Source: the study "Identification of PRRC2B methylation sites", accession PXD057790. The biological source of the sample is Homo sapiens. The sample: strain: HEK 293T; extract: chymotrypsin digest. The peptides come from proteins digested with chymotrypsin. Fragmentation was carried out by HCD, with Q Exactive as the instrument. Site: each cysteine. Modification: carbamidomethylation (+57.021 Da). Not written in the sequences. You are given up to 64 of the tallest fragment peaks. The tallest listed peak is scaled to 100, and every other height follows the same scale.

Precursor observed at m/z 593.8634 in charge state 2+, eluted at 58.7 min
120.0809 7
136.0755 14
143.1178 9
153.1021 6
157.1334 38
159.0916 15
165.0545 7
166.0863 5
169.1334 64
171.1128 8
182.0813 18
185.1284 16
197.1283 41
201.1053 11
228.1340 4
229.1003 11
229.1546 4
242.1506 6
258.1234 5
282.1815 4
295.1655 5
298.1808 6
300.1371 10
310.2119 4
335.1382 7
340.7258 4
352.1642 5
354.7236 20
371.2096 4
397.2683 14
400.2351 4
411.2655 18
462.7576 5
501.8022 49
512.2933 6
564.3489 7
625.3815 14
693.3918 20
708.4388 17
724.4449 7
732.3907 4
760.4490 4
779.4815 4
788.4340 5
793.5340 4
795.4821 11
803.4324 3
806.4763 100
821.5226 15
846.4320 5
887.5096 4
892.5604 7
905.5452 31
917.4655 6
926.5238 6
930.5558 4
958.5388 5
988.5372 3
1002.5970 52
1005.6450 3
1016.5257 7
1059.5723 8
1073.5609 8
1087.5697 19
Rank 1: ALPVLERLIY
Match probability: 0.99
PTMs: none | Formula: C57H95N13O14 | Mass error: +0.1 ppm | Share of listed intensity explained: 59% | Backbone bonds with an ion: 8 of 9 | Source protein: Probable ATP-dependent RNA helicase DDX27 (DDX27, Q96GQ7) | Neutral mass: 1185.712 Da | Residues the ladder does not order: A1-L2
Ions assigned: 136.0755 is imm Y; 157.1334 is a2; 169.1334 is int PV-CO; 182.0813 is y1; 185.1284 is b2; 197.1283 is int PV; 282.1815 is b3; 295.1655 is y2; 310.2119 is int LPV; 501.8022 is y8²⁺; 564.3489 is y4; 693.3918 is y5; 708.4388 is int PVLERL; 779.4815 is b7; 806.4763 is y6; 892.5604 is b8; 905.5452 is y7; 1002.5970 is y8; 1005.6450 is b9